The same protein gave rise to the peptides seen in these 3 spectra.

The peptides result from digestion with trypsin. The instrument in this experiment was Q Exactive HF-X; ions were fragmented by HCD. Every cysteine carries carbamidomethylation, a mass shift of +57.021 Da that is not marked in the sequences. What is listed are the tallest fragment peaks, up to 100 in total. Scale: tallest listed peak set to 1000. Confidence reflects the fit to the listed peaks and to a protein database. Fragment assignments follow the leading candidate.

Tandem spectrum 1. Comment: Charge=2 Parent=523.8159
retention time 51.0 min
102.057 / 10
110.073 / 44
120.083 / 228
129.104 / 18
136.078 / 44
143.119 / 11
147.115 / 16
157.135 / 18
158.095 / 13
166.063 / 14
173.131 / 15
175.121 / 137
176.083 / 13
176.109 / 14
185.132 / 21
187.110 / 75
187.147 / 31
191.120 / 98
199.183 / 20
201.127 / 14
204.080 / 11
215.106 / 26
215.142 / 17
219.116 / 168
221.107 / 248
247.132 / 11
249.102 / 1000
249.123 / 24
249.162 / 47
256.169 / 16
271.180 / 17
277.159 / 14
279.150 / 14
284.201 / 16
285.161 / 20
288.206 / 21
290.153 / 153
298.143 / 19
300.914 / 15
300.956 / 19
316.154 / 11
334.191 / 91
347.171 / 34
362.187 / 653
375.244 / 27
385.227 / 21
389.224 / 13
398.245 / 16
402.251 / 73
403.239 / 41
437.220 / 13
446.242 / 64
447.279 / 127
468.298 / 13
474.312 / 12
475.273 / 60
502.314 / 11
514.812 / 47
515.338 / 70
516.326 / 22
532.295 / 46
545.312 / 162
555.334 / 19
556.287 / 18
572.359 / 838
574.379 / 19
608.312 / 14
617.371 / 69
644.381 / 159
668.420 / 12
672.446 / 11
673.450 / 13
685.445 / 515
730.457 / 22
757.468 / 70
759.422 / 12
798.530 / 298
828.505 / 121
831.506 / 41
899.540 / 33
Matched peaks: [(175.121, "y1"), (288.206, "y2"), (402.251, "y3"), (515.338, "y4"), (572.359, "y5"), (685.445, "y6"), (798.530, "y7"), (468.298, "y8^2+"), (249.102, "b2"), (362.187, "b3"), (475.273, "b4"), (532.295, "b5"), (759.422, "b7"), (158.095, "y1-NH3"), (271.180, "y2-NH3"), (385.227, "y3-NH3"), (555.334, "y5-NH3"), (668.420, "y6-NH3"), (221.107, "a2"), (334.191, "a3"), (447.279, "a4"), (514.812, "parent-H2O^2+"), (284.201, "LIG internal"), (285.161, "GLN internal"), (398.245, "IGLN internal"), (110.073, "imm H")]
Call: [Gln->pyro-Glu]-QHLIGLNIR
Certainty: near certain
Likely interfering peptide: FAALVVVGDR, charge 2, m/z 523.81; its peaks: b2 219.116, b3 290.153, y3 347.171, b4 403.239, y4 446.242, y5 545.312, y6 644.381, b8 757.468, y8 828.505, y9 899.540

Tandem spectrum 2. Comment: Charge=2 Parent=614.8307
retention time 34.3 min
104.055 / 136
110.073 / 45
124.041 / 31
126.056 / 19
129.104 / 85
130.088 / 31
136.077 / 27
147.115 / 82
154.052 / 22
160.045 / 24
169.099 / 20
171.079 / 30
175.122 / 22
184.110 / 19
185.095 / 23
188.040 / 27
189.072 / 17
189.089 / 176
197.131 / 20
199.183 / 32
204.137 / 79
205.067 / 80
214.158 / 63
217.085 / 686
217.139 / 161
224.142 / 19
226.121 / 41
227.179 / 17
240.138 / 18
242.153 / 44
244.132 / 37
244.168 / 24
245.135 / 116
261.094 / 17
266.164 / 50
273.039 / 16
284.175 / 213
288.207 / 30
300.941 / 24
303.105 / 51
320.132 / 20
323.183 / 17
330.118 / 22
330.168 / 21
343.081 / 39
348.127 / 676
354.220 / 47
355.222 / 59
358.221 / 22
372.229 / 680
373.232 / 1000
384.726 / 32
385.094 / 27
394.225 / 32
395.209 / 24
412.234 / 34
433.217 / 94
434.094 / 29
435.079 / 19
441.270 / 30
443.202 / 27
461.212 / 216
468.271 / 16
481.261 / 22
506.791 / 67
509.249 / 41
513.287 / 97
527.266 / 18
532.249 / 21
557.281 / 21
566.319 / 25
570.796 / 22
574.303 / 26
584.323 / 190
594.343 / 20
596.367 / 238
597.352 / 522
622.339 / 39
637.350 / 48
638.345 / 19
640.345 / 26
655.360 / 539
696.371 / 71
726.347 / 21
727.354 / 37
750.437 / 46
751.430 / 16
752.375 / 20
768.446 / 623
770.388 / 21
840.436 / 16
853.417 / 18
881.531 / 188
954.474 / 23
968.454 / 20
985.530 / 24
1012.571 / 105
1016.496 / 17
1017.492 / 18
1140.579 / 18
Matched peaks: [(147.115, "y1"), (284.175, "y2"), (412.234, "y3"), (513.287, "y4"), (584.323, "y5"), (655.360, "y6"), (768.446, "y7"), (384.726, "y7^2+"), (881.531, "y8"), (441.270, "y8^2+"), (1012.571, "y9"), (506.791, "y9^2+"), (217.085, "b2"), (348.127, "b3"), (461.212, "b4"), (574.303, "b5"), (129.104, "y1-H2O"), (130.088, "y1-NH3"), (266.164, "y2-H2O"), (394.225, "y3-H2O"), (395.209, "y3-NH3"), (637.350, "y6-H2O"), (750.437, "y7-H2O"), (330.118, "b3-H2O"), (443.202, "b4-H2O"), (189.089, "a2"), (320.132, "a3"), (433.217, "a4"), (199.183, "II-CO internal"), (217.139, "MI-CO internal"), (226.121, "AAT-H2O internal"), (227.179, "II internal"), (244.132, "AAT internal"), (245.135, "MI internal"), (261.094, "EM internal"), (358.221, "MII internal"), (104.055, "imm M"), (110.073, "imm H")]
Call: SEMIIAATQHK
Certainty: near certain

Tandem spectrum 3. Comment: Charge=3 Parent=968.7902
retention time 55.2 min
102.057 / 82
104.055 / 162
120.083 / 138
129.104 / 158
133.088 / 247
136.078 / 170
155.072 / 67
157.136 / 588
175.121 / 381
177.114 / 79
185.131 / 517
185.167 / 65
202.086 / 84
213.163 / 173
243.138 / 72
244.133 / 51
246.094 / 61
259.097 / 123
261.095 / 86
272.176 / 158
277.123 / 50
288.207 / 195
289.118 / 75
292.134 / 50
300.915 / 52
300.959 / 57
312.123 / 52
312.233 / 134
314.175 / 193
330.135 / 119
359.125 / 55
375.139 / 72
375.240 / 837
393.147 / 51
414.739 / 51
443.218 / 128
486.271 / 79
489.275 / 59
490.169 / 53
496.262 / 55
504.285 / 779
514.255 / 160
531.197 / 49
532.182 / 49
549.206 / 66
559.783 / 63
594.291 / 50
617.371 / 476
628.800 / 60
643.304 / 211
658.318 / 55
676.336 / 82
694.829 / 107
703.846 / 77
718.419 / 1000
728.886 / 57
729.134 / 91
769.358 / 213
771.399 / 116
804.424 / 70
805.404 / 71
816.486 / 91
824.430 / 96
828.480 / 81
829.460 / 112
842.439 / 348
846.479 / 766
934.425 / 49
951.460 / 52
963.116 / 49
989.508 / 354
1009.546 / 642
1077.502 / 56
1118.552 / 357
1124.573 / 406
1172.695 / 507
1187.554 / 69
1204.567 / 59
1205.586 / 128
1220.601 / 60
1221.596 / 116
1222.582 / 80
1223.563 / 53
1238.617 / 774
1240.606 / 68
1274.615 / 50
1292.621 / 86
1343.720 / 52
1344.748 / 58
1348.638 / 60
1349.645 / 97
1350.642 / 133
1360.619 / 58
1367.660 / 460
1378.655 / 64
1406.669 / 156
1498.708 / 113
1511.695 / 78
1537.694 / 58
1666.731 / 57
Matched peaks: [(175.121, "y1"), (288.207, "y2"), (375.240, "y3"), (504.285, "y4"), (617.371, "y5"), (718.419, "y6"), (846.479, "y7"), (1009.546, "y8"), (1124.573, "y9"), (1238.617, "y10"), (1367.660, "y11"), (1498.708, "y12"), (1360.619, "y23^2+"), (185.131, "b2"), (314.175, "b3"), (443.218, "b4"), (514.255, "b5"), (643.304, "b6"), (771.399, "b7"), (842.439, "b8"), (989.508, "b9"), (1118.552, "b10"), (559.783, "b10^2+"), (1205.586, "b11"), (1292.621, "b12"), (1406.669, "b13"), (1537.694, "b14"), (769.358, "b14^2+"), (486.271, "y4-H2O"), (244.133, "y4-NH3^2+"), (829.460, "y7-NH3"), (414.739, "y7-H2O^2+"), (1220.601, "y10-H2O"), (1221.596, "y10-NH3"), (1349.645, "y11-H2O"), (1350.642, "y11-NH3"), (1222.582, "y21-H2O^2+"), (824.430, "b8-H2O"), (594.291, "b11-H2O^2+"), (1274.615, "b12-H2O"), (694.829, "b13-H2O^2+"), (157.136, "a2"), (963.116, "parent-NH3^3+"), (202.086, "SN internal"), (243.138, "LE internal"), (246.094, "NM internal"), (259.097, "EE internal"), (261.095, "ME internal"), (277.123, "FE internal"), (289.118, "SSN internal"), (292.134, "YQ internal"), (312.123, "EEA-H2O internal"), (330.135, "EEA internal"), (359.125, "END internal"), (375.139, "NME internal"), (393.147, "NDY internal"), (490.169, "MEND internal"), (102.057, "imm E"), (104.055, "imm M"), (120.083, "imm F"), (136.078, "imm Y")]
Call: ALEEAEKAFESSNMENDYQTLESLR
Certainty: near certain

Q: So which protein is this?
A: Glycine--tRNA ligase beta subunit (glyS, A0A7Z8G3R4, Carnobacterium divergens).

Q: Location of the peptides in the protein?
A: SEMIIAATQHK (504-514), QHLIGLNIR (538-546), ALEEAEKAFESSNMENDYQTLESLR (624-648).

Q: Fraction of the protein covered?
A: 6% of the sequence (45 out of 694 residues).